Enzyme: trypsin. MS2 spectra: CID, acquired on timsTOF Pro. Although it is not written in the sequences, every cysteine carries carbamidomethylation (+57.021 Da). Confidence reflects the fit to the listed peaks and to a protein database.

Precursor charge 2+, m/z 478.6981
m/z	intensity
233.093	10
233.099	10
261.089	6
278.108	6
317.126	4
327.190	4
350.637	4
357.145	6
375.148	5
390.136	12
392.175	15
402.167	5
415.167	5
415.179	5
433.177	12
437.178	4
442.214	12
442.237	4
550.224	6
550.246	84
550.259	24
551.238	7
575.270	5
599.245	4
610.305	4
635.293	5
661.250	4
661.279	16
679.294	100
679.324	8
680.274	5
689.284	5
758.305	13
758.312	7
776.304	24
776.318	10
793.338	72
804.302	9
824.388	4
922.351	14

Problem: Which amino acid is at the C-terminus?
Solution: That is arginine (R).

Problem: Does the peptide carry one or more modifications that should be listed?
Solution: No reportable modification.

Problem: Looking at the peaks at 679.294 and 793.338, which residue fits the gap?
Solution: Peak-to-peak difference 114.044; matches asparagine (N), residue mass 114.043.

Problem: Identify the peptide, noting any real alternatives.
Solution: YNEASCGR
ID confidence: 99%

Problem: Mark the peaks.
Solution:
261.089	b2-NH3
375.148	y3-NH3
390.136	b3-NH3
392.175	y3
402.167	int NEAS
550.246	y5
661.279	y6-H2O
679.294	y6
776.304	y7-NH3
793.338	y7

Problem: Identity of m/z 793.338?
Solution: The peak at m/z 793.338 comes from y7, that is, the last 7 residues (NEASCGR), charge 1+.

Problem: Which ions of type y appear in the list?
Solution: y3, y5, y6 and y7.